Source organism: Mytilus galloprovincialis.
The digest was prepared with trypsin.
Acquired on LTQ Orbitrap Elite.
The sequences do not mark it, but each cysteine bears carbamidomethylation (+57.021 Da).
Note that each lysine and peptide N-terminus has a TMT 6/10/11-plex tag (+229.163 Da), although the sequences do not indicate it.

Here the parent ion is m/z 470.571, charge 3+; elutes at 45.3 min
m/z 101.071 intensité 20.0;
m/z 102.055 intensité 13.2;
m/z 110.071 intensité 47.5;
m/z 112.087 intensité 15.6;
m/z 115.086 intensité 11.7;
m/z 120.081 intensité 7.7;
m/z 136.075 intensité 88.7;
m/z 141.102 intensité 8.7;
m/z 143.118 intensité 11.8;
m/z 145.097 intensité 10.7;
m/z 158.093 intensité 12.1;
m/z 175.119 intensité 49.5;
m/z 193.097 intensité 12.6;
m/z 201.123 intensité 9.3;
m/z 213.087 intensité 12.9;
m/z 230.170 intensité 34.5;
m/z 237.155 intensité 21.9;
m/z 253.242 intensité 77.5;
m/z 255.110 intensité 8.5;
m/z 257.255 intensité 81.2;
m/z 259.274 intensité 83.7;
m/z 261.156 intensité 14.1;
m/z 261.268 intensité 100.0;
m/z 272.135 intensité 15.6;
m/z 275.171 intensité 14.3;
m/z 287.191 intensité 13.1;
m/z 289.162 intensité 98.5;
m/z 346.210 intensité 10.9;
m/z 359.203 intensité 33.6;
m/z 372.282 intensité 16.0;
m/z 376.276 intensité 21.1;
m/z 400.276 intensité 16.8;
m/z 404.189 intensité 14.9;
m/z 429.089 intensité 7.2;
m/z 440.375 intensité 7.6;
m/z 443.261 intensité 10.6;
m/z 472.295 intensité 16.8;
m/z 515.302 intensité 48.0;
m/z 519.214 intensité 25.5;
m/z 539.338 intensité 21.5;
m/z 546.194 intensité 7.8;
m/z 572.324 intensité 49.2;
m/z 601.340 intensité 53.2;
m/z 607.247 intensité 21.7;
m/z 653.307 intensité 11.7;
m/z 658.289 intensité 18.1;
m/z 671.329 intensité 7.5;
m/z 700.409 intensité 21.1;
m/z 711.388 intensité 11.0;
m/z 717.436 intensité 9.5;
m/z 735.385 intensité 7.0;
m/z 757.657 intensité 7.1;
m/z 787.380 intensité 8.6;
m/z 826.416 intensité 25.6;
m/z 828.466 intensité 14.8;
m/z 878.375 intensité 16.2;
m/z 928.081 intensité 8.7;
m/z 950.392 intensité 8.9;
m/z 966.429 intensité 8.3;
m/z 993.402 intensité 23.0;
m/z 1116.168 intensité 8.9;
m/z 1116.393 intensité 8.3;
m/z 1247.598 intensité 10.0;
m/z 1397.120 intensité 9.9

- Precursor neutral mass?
  1408.691 Da, found by subtracting 1.00728 from the m/z and multiplying the difference by 3.

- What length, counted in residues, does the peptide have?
  Length: 10 residues.

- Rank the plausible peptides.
  GIDGYRDDNR [99%]

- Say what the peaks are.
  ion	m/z
y1	175.119
y2	289.162
y3	404.189
y4	519.214
b1	287.191
b2	400.276
b3	515.302
b4	572.324
b5	735.385
y1-NH3	158.093
y2-NH3	272.135
y5-NH3	658.289
y7-NH3	878.375
y8-NH3	993.402
a2	372.282
imm. R-NH3	112.087
imm. Y	136.075
cleaved tag	230.170

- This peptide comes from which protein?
  Major facilitator superfamily (MFS) profile domain-containing protein (MGAL_10B029002, A0A8B6G4L0), residues 288 to 297.

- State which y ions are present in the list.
  y1, y2, y3 and y4.

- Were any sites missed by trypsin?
  1 missed: after R6.